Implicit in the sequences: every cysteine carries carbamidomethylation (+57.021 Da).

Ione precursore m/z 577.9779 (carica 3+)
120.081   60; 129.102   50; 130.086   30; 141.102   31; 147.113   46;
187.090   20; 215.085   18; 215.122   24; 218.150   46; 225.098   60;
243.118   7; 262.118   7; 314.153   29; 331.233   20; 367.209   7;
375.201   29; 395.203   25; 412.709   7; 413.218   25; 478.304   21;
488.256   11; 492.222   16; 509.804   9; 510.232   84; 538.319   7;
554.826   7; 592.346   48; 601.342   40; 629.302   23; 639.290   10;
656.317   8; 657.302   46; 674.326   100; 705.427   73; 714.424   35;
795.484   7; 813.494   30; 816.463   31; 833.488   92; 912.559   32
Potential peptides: {"HSGIDFK(+114.04)QLNFLAK": 0.99}
Bonds covered: 11 of 13
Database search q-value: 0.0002
Taxon: Mus musculus
Labelled peaks:
y1: 147.113
y2: 218.150
y3: 331.233
y4: 478.304
y5: 592.346
y6: 705.427
y7: 833.488
y8^2: 538.319
b2: 225.098
b4: 395.203
b5: 510.232
b6: 657.302
y1-H2O: 129.102
y1-NH3: 130.086
y7-NH3: 816.463
b5-H2O: 492.222
b6-H2O: 639.290
a4: 367.209
a6: 629.302
NF internal: 262.118
LNF internal: 375.201
imm F: 120.081

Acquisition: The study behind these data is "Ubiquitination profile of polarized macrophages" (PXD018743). Sample source (organism): Mus musculus. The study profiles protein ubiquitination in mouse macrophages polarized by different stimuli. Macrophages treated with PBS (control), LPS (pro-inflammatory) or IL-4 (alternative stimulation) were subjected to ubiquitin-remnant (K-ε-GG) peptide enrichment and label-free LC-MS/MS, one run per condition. Sample conditions: material: macrophages; treatment: interleukin-4; extract: K-ε-GG ubiquitin remnant peptide enrichment. The protease used was trypsin. Note that the data were acquired on Q Exactive with HCD fragmentation.